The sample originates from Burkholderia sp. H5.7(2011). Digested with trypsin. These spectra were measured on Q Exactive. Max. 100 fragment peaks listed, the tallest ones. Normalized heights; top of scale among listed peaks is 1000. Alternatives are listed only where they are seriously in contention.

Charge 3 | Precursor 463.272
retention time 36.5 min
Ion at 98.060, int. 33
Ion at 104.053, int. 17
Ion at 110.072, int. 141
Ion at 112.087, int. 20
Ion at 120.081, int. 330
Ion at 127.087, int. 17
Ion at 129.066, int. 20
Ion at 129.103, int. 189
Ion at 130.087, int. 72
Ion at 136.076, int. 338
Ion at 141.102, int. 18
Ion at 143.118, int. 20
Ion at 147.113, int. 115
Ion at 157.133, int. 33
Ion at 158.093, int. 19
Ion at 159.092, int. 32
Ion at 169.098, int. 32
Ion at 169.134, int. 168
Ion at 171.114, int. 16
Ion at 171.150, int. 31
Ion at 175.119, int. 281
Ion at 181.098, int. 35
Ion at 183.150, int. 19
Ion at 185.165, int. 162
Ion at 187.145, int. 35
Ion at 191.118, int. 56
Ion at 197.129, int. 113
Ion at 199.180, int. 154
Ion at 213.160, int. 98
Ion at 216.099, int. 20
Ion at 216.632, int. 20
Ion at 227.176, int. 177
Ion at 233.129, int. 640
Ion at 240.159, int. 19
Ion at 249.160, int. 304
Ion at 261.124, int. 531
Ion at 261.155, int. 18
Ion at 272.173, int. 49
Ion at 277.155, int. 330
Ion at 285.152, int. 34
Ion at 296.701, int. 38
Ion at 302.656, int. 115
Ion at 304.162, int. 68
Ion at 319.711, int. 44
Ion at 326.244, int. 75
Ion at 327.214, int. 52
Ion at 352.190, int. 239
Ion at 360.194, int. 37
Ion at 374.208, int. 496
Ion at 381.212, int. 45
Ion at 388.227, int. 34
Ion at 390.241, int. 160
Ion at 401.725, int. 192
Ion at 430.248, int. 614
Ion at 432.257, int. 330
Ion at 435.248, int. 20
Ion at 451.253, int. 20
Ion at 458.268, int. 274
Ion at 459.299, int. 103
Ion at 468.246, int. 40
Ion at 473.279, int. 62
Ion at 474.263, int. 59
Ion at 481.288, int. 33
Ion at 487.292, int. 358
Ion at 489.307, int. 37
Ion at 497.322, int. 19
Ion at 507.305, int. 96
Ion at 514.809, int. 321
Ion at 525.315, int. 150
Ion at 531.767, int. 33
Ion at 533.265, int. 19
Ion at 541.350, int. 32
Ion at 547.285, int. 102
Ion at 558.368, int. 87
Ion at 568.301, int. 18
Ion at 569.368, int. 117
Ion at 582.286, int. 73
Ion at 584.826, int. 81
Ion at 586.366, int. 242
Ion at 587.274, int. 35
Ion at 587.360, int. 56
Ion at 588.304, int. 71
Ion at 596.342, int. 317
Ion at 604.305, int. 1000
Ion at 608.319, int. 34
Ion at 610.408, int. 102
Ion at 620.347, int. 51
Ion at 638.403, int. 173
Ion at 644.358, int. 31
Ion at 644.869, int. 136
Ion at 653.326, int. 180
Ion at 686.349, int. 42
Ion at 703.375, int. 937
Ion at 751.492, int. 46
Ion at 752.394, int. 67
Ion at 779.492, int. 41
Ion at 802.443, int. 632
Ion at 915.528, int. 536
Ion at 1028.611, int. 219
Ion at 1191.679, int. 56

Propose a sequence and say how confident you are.
VPYLLVVGDKER 0.99

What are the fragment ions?
175.119 y1, 304.162 y2, 432.257 y3, 216.632 y3(2+), 547.285 y4, 604.305 y5, 302.656 y5(2+), 703.375 y6, 352.190 y6(2+), 802.443 y7, 401.725 y7(2+), 915.528 y8, 458.268 y8(2+), 1028.611 y9, 514.809 y9(2+), 1191.679 y10, 596.342 y10(2+), 644.869 y11(2+), 430.248 y11(3+), 197.129 b2, 360.194 b3, 473.279 b4, 586.366 b5, 158.093 y1-NH3, 587.274 y5-NH3, 686.349 y6-NH3, 169.134 a2, 558.368 a5, 185.165 internal LV-CO, 199.180 internal LL-CO, 213.160 internal LV, 227.176 internal LL, 233.129 internal PY-CO, 249.160 internal YL-CO, 261.124 internal PY, 277.155 internal YL, 326.244 internal LLV, 374.208 internal PYL, 390.241 internal YLL, 487.292 internal PYLL, 489.307 internal YLLV, 112.087 imm. R-NH3, 136.076 imm. Y